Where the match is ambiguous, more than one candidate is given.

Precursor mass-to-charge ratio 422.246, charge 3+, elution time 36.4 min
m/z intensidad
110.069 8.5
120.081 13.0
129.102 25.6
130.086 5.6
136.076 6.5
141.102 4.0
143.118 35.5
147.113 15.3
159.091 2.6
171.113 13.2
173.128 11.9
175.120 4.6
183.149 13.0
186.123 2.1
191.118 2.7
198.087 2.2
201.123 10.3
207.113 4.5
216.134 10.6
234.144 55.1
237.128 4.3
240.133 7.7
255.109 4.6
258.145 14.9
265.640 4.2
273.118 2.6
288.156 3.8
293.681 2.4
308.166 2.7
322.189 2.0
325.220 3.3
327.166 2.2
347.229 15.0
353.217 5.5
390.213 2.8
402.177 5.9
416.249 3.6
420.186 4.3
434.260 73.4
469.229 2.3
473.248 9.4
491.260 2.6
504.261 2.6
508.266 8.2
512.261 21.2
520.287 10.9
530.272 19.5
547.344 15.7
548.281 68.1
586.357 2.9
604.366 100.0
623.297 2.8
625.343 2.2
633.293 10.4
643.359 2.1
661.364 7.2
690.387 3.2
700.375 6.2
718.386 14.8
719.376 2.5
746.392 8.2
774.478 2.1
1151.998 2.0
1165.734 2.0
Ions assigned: imm(F) = 120.081, y1-H2O = 129.102, y1-NH3 = 130.086, internal-GL-CO = 143.118, y1 = 147.113, internal-GL = 171.113, internal-LS-CO = 173.128, internal-LS = 201.123, y2-H2O = 216.134, y2 = 234.144, b5-H2O++ = 237.128, internal-GLS-H2O = 240.133, internal-GLS = 258.145, b6-H2O++ = 265.640, internal-GGTG = 273.118, internal-SIS = 288.156, y6-H2O++ = 293.681, y3 = 347.229, b4 = 390.213, y4-H2O = 416.249, y4 = 434.260, b5-H2O = 473.248, b5 = 491.260, a6 = 520.287, b6-H2O = 530.272, y5 = 547.344, b6 = 548.281, y6-H2O = 586.357, y6 = 604.366, b7-H2O = 643.359, b7 = 661.364, a8 = 690.387, b8-H2O = 700.375, b8 = 718.386
Rank 1: KFGGTGLGLSISK
Estimated probability: 99%
Also possible: none in contention
Modified residues: none; Molecular formula: C57H97N15O17; Explained intensity: 80%; Bonds covered: 9 of 12; Organism: Sordaria macrospora

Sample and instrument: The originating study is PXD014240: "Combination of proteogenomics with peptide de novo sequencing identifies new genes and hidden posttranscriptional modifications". The analysed material came from Sordaria macrospora. Sample conditions: strain: R19027 (wild type); genotype: wild type; genome: PRJNA391581; material: mycelium; time: 7 days; medium: BMM liquid medium; method: trypsin digestion, pH 8. Enzymatic digestion was performed using trypsin.